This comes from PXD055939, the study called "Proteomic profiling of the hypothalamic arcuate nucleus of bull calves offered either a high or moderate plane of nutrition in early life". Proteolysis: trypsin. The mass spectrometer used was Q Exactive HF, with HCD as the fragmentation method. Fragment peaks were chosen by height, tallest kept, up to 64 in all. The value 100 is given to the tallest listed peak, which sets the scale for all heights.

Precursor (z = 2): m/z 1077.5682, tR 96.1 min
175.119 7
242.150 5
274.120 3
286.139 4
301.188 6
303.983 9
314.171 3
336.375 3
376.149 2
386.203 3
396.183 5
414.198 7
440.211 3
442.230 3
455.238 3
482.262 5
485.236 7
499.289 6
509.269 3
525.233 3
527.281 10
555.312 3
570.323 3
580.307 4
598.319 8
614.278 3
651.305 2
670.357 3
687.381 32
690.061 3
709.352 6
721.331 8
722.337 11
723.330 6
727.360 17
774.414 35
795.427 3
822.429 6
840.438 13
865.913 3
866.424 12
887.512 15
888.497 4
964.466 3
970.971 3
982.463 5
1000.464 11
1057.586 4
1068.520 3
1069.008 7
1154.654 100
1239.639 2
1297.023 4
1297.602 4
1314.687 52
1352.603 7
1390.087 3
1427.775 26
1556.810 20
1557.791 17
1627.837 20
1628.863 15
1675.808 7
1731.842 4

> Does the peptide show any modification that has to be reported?
Yes. On the peptide: carbamidomethylation on C10.

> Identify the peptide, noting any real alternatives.
1. LGDAGLAELC[+57.0215]PGLLSPSSQLR (99%)

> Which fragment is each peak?
175.119 -> y1, 242.150 -> int(QL), 274.120 -> int(LC[+57.0215]), 286.139 -> b3, 314.171 -> int(LAE), 386.203 -> a5, 396.183 -> b5-H2O, 414.198 -> b5, 499.289 -> a6, 509.269 -> b6-H2O, 527.281 -> b6, 570.323 -> a7, 580.307 -> b7-H2O, 598.319 -> b7, 670.357 -> y6-NH3, 687.381 -> y6, 709.352 -> b8-H2O, 727.360 -> b8, 774.414 -> y7, 822.429 -> b9-H2O, 840.438 -> b9, 887.512 -> y8, 982.463 -> b10-H2O, 1000.464 -> b10, 1057.586 -> y10, 1154.654 -> y11, 1314.687 -> y12, 1427.775 -> y13, 1556.810 -> y14, 1627.837 -> y15

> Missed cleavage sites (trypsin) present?
None were missed.

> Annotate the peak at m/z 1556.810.
mz=1556.810; ion=y14; description=the last 14 residues (ELCPGLLSPSSQLR), charge 1+